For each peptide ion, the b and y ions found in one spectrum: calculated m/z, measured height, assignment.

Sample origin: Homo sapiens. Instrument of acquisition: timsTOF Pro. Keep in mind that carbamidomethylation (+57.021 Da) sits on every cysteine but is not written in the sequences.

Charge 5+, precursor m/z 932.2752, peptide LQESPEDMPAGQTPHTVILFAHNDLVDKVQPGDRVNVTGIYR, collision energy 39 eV
242.150|74 b2
371.193|100 b3
458.225|85 b4
539.312|88 y9^2+
684.320|61 b6
799.347|53 b7
930.387|39 b8
1015.063|30 y18^2+
1420.264|7 y25^2+

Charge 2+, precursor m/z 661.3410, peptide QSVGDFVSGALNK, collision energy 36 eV
445.277|53 y4
487.215|49 b5
502.298|65 y5
589.330|60 y6
634.283|100 b6
688.399|32 y7
835.467|92 y8
950.494|36 y9
1007.516|51 y10
1106.584|93 y11

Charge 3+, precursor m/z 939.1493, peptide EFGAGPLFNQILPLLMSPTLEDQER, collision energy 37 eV
334.140|35 b3
462.198|53 b5
494.241|59 y8^2+
537.757|53 y9^2+
547.247|32 y4
603.277|35 y10^2+
659.819|45 y11^2+
672.335|51 b7
676.290|51 y5
764.887|90 y13^2+
789.374|46 y6
819.404|27 b8
821.429|24 y14^2+
877.971|37 y15^2+
890.421|34 y7
933.446|21 b9
987.474|100 y8
1061.505|32 b10
1074.506|54 y9
1174.589|27 b11
1177.625|20 y20^2+
1205.547|23 y10
1287.673|40 b12
1318.631|27 y11
1431.715|20 y12
1528.768|29 y13

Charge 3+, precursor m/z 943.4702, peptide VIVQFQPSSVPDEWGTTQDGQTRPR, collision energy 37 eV
440.287|61 b4
587.355|47 b5
714.401|36 y6
715.414|74 b6
766.366|56 y13^2+
812.466|41 b7
872.406|100 y15^2+
1057.499|44 y19^2+
1058.534|42 y9
1121.528|44 y20^2+
1195.062|66 y21^2+

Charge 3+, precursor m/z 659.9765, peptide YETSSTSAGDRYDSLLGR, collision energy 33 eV
293.113|69 b2
345.224|64 y3
481.193|30 b4
545.341|53 y5
576.294|48 y10^2+
611.812|81 y11^2+
655.328|100 y12^2+
660.367|39 y6
705.852|78 y13^2+
749.368|95 y14^2+
792.884|78 y15^2+
843.408|63 y16^2+
907.929|57 y17^2+

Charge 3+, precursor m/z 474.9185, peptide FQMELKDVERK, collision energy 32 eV
303.214|63 y2
407.175|46 b3
432.257|41 y3
531.325|100 y4
536.217|45 b4
574.311|96 y9^2+
646.352|42 y5
774.447|86 y6
887.531|41 y7
1016.573|18 y8

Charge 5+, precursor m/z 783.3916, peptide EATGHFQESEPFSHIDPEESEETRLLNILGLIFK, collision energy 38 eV
496.215|64 b5
577.371|75 y5
690.455|82 y6
700.953|100 y12^2+
765.474|78 y13^2+
771.342|70 b7
829.996|85 y14^2+
873.512|58 y15^2+
900.385|88 b8
987.417|68 b9

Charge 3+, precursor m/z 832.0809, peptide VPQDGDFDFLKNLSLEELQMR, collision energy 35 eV
325.187|38 b3
434.218|22 y3
745.370|23 b13^2+
805.387|49 y6
874.358|35 b8
909.949|48 b16^2+
918.471|26 y7
974.470|33 b17^2+
1005.503|39 y8
1085.528|100 y18^2+
1118.587|29 y9
1134.510|17 b10
1149.557|55 y19^2+
1198.084|24 y20^2+

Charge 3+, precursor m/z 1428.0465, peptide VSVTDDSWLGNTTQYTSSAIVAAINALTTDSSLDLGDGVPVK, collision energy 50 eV
343.234|83 y3
499.324|46 y5
614.351|34 y6
671.372|66 y7
784.456|35 y8
890.389|100 b8
899.483|41 y9
1012.567|61 y10
1186.631|51 y12
1301.658|39 y13

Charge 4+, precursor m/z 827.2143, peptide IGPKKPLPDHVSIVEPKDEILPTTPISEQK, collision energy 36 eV
500.769|56 y9^2+
542.319|87 b10^2+
591.853|100 b11^2+
701.383|68 y6
805.967|81 b15^2+
848.462|7 y15^2+
903.478|33 y8
962.517|48 y17^2+
1000.531|41 y9
1062.575|50 y19^2+
1097.118|38 b20^2+
1112.110|35 y20^2+
1113.615|33 y10
1153.660|61 b21^2+
1382.815|46 b13

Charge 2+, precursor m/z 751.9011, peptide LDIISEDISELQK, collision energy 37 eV
342.202|59 b3
388.255|26 y3
455.286|31 b4
517.298|30 y4
542.318|26 b5
604.330|25 y5
717.414|31 y6
786.388|31 b7
832.441|21 y7
899.472|17 b8
961.484|100 y8
1048.516|31 y9
1161.600|25 y10
1274.684|17 y11